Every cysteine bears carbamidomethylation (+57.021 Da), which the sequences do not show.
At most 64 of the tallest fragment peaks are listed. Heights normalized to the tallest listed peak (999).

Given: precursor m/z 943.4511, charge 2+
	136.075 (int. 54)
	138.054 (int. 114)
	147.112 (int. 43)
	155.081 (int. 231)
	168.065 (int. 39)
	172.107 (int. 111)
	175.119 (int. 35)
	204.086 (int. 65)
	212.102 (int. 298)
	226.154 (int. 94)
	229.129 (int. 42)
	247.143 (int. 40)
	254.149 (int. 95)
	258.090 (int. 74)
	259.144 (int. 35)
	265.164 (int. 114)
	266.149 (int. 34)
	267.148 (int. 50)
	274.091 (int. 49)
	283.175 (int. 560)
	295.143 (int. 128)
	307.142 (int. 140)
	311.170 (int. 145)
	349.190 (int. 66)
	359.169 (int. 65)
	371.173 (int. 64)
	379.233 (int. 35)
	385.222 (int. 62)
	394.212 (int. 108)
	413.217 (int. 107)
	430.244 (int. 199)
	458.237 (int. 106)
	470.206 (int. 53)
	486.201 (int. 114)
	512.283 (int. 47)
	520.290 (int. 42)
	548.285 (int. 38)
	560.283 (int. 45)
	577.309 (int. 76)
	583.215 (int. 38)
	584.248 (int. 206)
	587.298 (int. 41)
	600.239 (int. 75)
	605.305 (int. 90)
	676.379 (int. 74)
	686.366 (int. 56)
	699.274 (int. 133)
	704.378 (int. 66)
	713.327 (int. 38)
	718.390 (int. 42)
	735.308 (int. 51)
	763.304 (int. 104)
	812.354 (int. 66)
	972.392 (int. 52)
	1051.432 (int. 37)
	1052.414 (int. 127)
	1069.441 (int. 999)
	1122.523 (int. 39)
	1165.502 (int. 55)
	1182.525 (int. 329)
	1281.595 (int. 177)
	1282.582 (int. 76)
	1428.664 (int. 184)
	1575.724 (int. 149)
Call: GPGVFFVLPCIDNYCK [99%]
Mods: only the fixed ones
Formula: C87H128N20O23S2
Calculated monoisotopic mass: 1884.8903 Da
Precursor error: -1.4 ppm
Measured neutral mass: 1884.888 Da
Matched peaks:
immonium Y 136.075
y1 147.112
b2 155.081
b3 212.102
int. VF 247.143
int. PGV 254.149
int. PC 258.090
int. FF-28 267.148
a4 283.175
int. FF 295.143
y2 307.142
b4 311.170
int. LPC 371.173
int. VFF 394.212
a5 430.244
b5 458.237
y3 470.206
int. PCID 486.201
int. PGVFF 548.285
a6 577.309
y4 584.248
b6-18 587.298
int. PCIDN 600.239
b6 605.305
a7 676.379
b7-18 686.366
y5 699.274
b7 704.378
int. PCIDNY 763.304
y6 812.354
y7 972.392
y8-18 1051.432
y8-17 1052.414
y8 1069.441
y9-17 1165.502
y9 1182.525
y10 1281.595
y11 1428.664
y12 1575.724

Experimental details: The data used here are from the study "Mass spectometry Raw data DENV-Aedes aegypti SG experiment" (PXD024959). The study covers Aedes aegypti and Dengue virus. Digestion protease: trypsin.